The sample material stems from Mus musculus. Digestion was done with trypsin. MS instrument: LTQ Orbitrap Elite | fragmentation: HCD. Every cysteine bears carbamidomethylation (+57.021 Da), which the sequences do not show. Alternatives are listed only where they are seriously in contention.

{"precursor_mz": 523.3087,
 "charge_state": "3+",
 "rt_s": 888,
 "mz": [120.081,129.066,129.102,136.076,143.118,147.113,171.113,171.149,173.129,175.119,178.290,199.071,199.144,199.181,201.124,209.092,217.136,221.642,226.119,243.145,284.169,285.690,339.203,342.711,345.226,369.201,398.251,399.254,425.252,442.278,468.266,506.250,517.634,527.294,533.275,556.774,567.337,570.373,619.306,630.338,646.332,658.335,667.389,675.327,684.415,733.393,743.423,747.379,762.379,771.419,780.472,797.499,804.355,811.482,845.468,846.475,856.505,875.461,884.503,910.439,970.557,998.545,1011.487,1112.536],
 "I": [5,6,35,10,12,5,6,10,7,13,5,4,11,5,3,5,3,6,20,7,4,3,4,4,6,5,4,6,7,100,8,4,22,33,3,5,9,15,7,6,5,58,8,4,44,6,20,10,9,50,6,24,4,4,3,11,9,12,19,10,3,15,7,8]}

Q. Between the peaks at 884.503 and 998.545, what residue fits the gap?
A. The step is 114.042; asparagine (N) has residue mass 114.043 and matches it.

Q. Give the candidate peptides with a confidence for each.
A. RQLEMILNKPGLR
Confidence in the match: secure, 99%

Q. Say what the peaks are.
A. 175.119 (y1); 345.226 (y3); 442.278 (y4); 221.642 (y4++); 570.373 (y5); 285.690 (y5++); 684.415 (y6); 342.711 (y6++); 797.499 (y7); 399.254 (y7++); 398.251 (b3); 527.294 (b4); 658.335 (b5); 771.419 (b6); 884.503 (b7); 998.545 (b8); 425.252 (y4-NH3); 667.389 (y6-NH3); 780.472 (y7-NH3); 630.338 (a5); 743.423 (a6); 856.505 (a7); 970.557 (a8); 517.634 (precursor-NH3+++); 143.118 (internal GL-CO); 171.113 (internal GL); 243.145 (internal NK)
Probably mixed in: GAESITTYTFNTHK (3+, m/z 523.92): 129.066 (b2); 147.113 (y1); 646.332 (y5); 747.379 (y6); 910.439 (y7); 1011.487 (y8); 1112.536 (y9)